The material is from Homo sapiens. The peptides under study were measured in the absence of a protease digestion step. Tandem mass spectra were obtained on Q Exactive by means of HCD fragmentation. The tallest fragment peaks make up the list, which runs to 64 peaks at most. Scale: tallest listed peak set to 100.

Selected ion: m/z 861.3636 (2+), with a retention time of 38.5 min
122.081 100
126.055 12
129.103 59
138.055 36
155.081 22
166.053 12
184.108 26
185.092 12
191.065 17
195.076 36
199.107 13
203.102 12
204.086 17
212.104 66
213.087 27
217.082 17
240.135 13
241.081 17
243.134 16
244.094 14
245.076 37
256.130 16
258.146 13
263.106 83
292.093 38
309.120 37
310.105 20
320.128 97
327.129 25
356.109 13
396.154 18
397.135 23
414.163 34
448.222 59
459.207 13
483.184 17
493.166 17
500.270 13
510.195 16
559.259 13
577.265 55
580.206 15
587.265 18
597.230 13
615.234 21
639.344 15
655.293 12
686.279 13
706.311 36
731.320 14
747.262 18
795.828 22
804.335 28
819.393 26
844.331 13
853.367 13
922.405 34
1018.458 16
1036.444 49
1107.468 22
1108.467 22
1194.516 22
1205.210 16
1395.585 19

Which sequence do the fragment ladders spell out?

The precursor m/z of 861.3636 at charge 2+ translates to a neutral mass of 1720.713 Da.

Here is the y series, read from the C-terminus and starting from water plus a proton (19.018):
y1 166.053: +147.035 = M(+15.99)
y2 263.106: +97.053 = P
y3 320.128: +57.022 = G
y4 448.222: +128.094 = K
y5 577.265: +129.043 = E
y6 706.311: +129.046 = E
y7 819.393: +113.082 = L/I
y8 922.405: +103.012 = C
y9 1036.444: +114.039 = N
y10 1107.468: +71.024 = A
y11 1194.516: +87.048 = S
y13 1395.585: +201.069 = perhaps N + S (order unknown)
From the last y ion up to MH+: 326.13 = maybe Y + Y

Reading the b ions from the N-terminus, with a proton (1.007) as the start:
b2 212.104: +211.097 = perhaps N + P (order unknown)
b3 327.129: +115.025 = D
b4 414.163: +87.034 = S
b6 615.234: +201.071 = perhaps N + S (order unknown)
b7 686.279: +71.045 = A

From b 414.163, y 1194.516 and the neutral mass: 114.05 = N

These singly charged ions give only part of the sequence: [211.097]DSNSANCLEEKGPM[Oxidation]. Leu and Ile weigh the same, so both are written L.

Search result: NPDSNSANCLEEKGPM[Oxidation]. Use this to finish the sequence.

NP accounts for the 211.097 gap (calc. 211.096).
Peptide mass: 1720.703 Da (calculated).

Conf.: 90%
Peaks accounted for: internal-GP 155.081 | y1 166.053 | a2 184.108 | internal-PD-CO 185.092 | b2-NH3 195.076 | y2-CH4SO 199.107 | b2 212.104 | internal-PD 213.087 | internal-EK-H2O 240.135 | internal-LE 243.134 | y3-CH4SO 256.130 | internal-EK 258.146 | y2 263.106 | b3-H2O 309.120 | b3-NH3 310.105 | y3 320.128 | b3 327.129 | b4-H2O 396.154 | b4-NH3 397.135 | b4 414.163 | y4 448.222 | internal-LEEK 500.270 | b5-H2O 510.195 | y5-H2O 559.259 | y5 577.265 | b6-H2O 597.230 | b6 615.234 | b7 686.279 | y6 706.311 | y15-NH3++ 795.828 | y15++ 804.335 | y7 819.393 | y8 922.405 | y9 1036.444 | y10 1107.468 | y10 13C 1108.467 | y11 1194.516 | y13 1395.585